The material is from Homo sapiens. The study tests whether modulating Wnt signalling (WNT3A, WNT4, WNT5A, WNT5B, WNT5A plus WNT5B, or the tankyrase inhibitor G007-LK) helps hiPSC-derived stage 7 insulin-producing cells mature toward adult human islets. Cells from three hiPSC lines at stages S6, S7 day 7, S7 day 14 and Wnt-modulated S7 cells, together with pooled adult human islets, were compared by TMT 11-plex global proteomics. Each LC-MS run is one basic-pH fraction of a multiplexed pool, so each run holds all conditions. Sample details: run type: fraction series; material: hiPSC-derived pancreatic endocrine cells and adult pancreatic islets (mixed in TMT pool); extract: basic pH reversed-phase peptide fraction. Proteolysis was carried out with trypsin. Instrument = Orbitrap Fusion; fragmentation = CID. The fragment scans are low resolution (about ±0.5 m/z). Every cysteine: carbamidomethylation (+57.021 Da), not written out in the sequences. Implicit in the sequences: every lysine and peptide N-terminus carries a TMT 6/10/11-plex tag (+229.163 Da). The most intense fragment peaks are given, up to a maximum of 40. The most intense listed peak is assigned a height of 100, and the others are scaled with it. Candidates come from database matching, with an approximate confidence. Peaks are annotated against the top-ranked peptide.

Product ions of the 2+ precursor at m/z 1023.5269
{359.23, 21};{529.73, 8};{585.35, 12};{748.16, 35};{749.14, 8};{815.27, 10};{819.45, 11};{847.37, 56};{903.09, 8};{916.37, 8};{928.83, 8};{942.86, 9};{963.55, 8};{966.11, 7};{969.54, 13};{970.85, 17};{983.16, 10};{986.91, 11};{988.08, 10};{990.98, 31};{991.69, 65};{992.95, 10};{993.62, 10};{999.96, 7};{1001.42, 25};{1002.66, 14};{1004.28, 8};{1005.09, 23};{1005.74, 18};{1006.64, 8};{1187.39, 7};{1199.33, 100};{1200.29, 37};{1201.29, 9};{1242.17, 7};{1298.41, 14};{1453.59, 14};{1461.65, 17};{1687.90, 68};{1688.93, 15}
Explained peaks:
359.23: b1
585.35: b3
748.16: b4
749.14: b4 M+1
815.27: y9
819.45: a5
847.37: b5
916.37: y10
1199.33: y12
1200.29: y12 M+1
1298.41: y13
1461.65: y14
1687.90: y16
1688.93: y16 M+1
Candidate sequences:
#1 EPEYVPWTATSGPGGIR: 90%
Elemental formula: C90[13C]4H141N22[15N]O28
Precursor error: -1.4 ppm
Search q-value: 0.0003
Source protein: Nuclear pore complex protein Nup133 (NUP133, Q8WUM0)
Protein positions: 759-775
Species: Homo sapiens
Neutral mass: 2045.039 Da